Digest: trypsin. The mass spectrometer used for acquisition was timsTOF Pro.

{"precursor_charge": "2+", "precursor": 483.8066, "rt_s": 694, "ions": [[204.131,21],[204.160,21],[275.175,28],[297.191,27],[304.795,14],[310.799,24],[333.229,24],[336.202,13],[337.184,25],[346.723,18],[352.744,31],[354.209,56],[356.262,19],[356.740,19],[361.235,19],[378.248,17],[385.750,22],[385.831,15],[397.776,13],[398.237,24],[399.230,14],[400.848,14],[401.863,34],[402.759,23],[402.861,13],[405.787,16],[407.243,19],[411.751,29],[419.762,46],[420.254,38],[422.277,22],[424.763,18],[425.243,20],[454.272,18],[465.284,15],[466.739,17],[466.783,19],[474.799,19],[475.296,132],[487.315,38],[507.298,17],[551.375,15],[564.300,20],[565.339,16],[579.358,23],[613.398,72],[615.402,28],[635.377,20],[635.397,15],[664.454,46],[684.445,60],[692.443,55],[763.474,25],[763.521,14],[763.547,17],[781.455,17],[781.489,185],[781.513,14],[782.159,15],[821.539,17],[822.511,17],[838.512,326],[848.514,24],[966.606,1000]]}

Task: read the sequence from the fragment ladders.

The neutral mass of the precursor (m/z 483.8066, 2+) is 965.599 Da.

y-ion ladder, read starting at the C-terminus, from H2O plus a proton (19.018):
y2 204.131: +185.113 = maybe G + K; order not shown
y3 275.175: +71.044 = A
y 613.398: +338.223 = a stretch of undetermined residues
y 684.445: +71.047 = A
y 781.489: +97.044 = P
y 838.512: +57.023 = G
The gap from the last y ion to the whole peptide (MH+) is 128.09, which corresponds to K

b ions, from the N-terminus, starting at a proton (1.007):
b 354.209: +353.202 = a stretch of undetermined residues
b 579.358: +225.149 = maybe K + P; order not shown
b 692.443: +113.085 = L/I
b 763.474: +71.031 = A
Whole peptide (MH+, less water) minus the last b ion: 185.12 = maybe G + K; order not shown

Combined: KGPA[225.149]LA[185.113]. These steps give only the mass of each gap. Read L as L or I.

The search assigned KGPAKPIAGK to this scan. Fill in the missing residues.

The gap of 225.149 is KP, calculated 225.148.
The gap of 185.113 is GK, calculated 185.116.
The peptide's calculated mass is 965.602 Da.

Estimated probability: 0.99
Annotated peaks: 204.131 y2; 275.175 y3; 613.398 y6; 684.445 y7; 781.489 y8; 838.512 y9; 419.762 y9(2+); 354.209 b4; 579.358 b6; 692.443 b7; 346.723 b7(2+); 763.474 b8; 336.202 b4-18; 337.184 b4-17; 465.284 b5-17; 474.799 precursor-18(2+); 475.296 precursor-17(2+); 966.606 precursor; 297.191 internal PAK